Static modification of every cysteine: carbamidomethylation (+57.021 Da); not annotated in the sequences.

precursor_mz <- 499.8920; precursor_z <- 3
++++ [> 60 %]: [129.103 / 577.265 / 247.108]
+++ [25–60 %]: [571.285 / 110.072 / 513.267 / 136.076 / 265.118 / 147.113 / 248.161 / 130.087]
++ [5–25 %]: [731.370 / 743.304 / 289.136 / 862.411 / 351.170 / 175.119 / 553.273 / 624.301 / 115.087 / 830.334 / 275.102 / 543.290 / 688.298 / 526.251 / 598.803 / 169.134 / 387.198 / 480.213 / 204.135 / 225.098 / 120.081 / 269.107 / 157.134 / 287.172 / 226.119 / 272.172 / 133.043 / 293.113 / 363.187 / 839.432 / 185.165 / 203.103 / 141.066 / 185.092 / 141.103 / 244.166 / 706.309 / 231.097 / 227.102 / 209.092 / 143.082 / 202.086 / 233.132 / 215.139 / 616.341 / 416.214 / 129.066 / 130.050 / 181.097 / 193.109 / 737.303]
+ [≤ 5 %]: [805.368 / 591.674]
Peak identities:
129.103 y(1)-H2O
571.285 b(5)
136.076 Imm-Y
147.113 y(1)
248.161 y(2)
130.087 y(1)-NH3
743.304 y(6)
553.273 b(5)-H2O
830.334 y(7)
543.290 a(5)
526.251 y(4)
387.198 b(3)
133.043 Imm-C(cam)
363.187 y(3)
203.103 a(2)
231.097 b(2)
Peptide: TERPSPSGCYDTK [almost certain, 99%]
Modifications: only the fixed ones; Monoisotopic mass: 1496.6566 Da; Error: -1.6 ppm; Intensity explained: 38%; Bonds covered: 9 of 12; Source protein: Phospholipase B-like (PLBD1, A0A671V976); Position in protein: 486-498; Observed mass: 1496.654 Da

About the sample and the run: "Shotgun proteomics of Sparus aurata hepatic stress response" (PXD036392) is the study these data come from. The analysed material came from Sparus aurata. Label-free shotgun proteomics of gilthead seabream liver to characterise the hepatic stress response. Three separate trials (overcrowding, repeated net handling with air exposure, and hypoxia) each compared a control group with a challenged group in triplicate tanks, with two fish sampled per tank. Protease: trypsin. These spectra were measured on Q Exactive.